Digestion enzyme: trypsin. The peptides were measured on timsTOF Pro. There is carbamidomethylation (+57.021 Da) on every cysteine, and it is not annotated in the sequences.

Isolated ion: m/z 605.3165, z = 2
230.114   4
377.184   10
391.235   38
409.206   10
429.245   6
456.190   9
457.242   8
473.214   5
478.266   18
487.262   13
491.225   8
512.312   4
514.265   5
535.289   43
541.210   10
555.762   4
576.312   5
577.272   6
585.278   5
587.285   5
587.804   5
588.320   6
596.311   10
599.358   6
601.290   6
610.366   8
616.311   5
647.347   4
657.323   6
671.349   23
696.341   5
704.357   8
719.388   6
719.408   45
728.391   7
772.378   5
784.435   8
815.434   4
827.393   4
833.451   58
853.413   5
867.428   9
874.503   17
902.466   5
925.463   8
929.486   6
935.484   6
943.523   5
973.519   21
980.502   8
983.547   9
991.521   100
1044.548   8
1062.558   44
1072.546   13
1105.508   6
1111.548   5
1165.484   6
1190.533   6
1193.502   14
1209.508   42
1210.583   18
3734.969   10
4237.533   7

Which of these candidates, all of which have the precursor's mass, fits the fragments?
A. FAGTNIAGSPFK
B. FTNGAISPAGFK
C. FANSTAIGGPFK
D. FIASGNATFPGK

Select A (FAGTNIAGSPFK). Matched b and y fragment ions: 9 for A, 3 for B, 3 for C and 1 for D.

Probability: 0.99
Peak assignments: y10 at 991.52; y8 at 833.45; y7 at 719.41; y11 at 1062.56; y5 at 535.29; y3 at 391.24; y10-H2O at 973.52; y4 at 478.27; y10-H2O^2 at 487.26; b4 at 377.18; parent-H2O^2 at 596.31; b5 at 491.23; y11-H2O at 1044.55; y6-H2O at 588.32; b5-H2O at 473.21; b6-NH3 at 587.29; y8-H2O at 815.43; int AGT at 230.11